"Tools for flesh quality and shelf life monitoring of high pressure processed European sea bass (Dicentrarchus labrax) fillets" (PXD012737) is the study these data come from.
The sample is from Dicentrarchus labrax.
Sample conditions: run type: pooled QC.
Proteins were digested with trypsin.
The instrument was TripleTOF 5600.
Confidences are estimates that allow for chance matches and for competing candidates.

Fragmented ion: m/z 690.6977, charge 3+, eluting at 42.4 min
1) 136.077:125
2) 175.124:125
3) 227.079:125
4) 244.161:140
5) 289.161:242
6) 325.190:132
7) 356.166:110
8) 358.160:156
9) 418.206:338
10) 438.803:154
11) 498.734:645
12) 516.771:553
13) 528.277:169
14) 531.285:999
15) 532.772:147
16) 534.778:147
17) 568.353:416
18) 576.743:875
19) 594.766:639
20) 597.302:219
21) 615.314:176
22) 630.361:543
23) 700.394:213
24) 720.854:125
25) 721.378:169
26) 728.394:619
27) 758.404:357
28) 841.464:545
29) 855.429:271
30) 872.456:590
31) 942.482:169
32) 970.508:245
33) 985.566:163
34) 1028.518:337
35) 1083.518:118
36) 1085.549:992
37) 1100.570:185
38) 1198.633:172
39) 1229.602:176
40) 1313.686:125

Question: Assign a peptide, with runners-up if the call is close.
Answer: REEISLLEDLNQVIENR
Certainty: 0.99
Other contenders: none

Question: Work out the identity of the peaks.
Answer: 289.161 = y2, 358.160 = internal LED, 418.206 = y3, 528.277 = b4, 531.285 = y4, 597.302 = b5-H2O, 615.314 = b5, 630.361 = y5, 700.394 = a6, 728.394 = b6, 758.404 = y6, 841.464 = b7, 855.429 = y7-NH3, 872.456 = y7, 970.508 = b8, 1085.549 = b9, 1100.570 = y9, 1198.633 = b10, 1229.602 = y10

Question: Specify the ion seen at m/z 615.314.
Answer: m/z 615.314 = b5; the first 5 residues (REEIS), charge 1+.